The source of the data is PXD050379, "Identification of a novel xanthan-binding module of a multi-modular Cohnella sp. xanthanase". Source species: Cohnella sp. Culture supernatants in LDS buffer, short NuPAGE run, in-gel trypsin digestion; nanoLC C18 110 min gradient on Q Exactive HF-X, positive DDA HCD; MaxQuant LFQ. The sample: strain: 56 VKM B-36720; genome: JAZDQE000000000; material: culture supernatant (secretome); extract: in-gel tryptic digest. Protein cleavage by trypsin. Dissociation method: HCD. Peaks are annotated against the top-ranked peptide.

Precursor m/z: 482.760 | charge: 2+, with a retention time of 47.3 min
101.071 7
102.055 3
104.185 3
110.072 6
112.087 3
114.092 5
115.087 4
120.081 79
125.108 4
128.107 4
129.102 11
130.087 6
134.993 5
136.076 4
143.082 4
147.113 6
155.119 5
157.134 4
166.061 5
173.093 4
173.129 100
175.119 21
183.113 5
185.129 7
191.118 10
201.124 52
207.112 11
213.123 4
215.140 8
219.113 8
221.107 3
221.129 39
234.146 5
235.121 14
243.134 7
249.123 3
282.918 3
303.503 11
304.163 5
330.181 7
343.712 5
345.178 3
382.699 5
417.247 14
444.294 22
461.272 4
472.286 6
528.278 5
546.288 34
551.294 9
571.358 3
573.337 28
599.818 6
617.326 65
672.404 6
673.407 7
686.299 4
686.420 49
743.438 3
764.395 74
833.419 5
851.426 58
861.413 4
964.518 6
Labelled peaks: y1 +R at 175.119 | y2 +E at 304.163 | y3 +I at 417.247 | y4 +E at 546.288 | y5 +A at 617.326 | y6 +F at 764.395 | y6²⁺ at 382.699 | y7 +S at 851.426 | b2 +LS at 201.124 | y4-H2O at 528.278 | y7-H2O at 833.419 | b2-H2O at 183.113 | b3-H2O at 330.181 | a2 at 173.129 | parent at 964.518 | FA-CO internal at 191.118 | EI-CO internal at 215.140 | FA internal at 219.113 | EI internal at 243.134 | imm(E) at 102.055 | imm(R-NH3) at 112.087 | imm(F) at 120.081
Putative peptide: LSFAEIER, 99%
PTMs: none; Formula: C43H69N11O14; Share of listed intensity explained: 62%; Backbone bonds with an ion: 7 of 7; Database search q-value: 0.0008